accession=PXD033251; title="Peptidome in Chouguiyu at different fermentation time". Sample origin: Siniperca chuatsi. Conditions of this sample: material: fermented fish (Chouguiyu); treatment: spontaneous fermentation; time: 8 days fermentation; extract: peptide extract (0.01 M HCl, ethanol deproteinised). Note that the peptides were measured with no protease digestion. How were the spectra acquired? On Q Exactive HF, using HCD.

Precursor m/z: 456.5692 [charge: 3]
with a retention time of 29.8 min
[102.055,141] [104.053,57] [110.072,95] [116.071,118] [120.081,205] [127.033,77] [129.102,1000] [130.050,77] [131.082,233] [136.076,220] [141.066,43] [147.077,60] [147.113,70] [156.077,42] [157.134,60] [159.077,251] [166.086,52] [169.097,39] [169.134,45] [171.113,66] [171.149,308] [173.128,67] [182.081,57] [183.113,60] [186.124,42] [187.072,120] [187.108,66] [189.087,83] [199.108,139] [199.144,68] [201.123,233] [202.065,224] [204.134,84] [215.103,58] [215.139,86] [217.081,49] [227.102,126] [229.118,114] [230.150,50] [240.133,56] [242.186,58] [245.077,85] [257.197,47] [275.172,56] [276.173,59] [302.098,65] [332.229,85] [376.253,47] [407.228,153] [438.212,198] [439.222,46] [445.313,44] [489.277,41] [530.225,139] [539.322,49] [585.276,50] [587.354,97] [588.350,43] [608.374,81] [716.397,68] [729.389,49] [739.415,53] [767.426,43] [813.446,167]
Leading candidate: VVDADEMYLKGK
Confidence in the match: confident, 99%
Intensity explained: 35% | Cleavages seen: 7 of 11 | Precursor neutral mass: 1366.686 Da
Ion assignments: [(147.11, "y1"), (204.13, "y2"), (332.23, "y3"), (445.31, "y4"), (608.37, "y5"), (739.42, "y6"), (585.28, "y10++"), (199.14, "b2"), (129.10, "y1-H2O"), (186.12, "y2-H2O"), (187.11, "y2-NH3"), (171.15, "a2"), (102.06, "imm. E"), (104.05, "imm. M"), (136.08, "imm. Y")]